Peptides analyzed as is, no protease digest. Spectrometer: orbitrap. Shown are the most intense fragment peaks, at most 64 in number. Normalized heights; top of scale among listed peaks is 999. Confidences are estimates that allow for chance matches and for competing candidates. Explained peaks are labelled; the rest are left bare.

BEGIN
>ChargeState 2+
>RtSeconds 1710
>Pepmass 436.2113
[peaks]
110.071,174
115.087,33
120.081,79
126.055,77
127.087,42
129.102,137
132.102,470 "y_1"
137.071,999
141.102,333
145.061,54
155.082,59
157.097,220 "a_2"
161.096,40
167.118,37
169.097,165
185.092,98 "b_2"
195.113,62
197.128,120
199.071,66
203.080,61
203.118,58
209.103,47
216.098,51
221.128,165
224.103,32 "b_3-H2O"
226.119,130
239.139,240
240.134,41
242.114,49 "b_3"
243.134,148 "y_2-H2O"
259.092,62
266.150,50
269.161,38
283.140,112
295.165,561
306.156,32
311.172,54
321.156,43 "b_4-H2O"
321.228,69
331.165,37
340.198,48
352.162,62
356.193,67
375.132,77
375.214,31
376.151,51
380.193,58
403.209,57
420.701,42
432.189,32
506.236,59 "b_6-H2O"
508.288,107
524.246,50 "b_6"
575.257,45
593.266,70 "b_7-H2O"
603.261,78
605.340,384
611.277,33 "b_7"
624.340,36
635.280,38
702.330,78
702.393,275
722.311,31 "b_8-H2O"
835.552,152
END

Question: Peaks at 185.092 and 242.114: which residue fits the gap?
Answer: Observed 57.022, residue mass 57.021, matched to glycine (G).

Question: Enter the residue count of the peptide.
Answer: 9 residues long.

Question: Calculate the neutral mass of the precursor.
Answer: 870.408 Da; that is (m/z − 1.00728) times 2.

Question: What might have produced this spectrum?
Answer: SPGPQGSEL, 0.99

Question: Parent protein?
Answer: Eomesodermin homolog (EOMES, O95936), residues 148 to 156.

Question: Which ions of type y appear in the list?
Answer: y1.

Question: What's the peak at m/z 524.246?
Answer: At m/z 524.246 the ion is b_6, which denotes the first 6 residues (SPGPQG), charge 1+.

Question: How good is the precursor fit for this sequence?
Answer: We calculate m/z 436.2114, so the error is -0.3 ppm.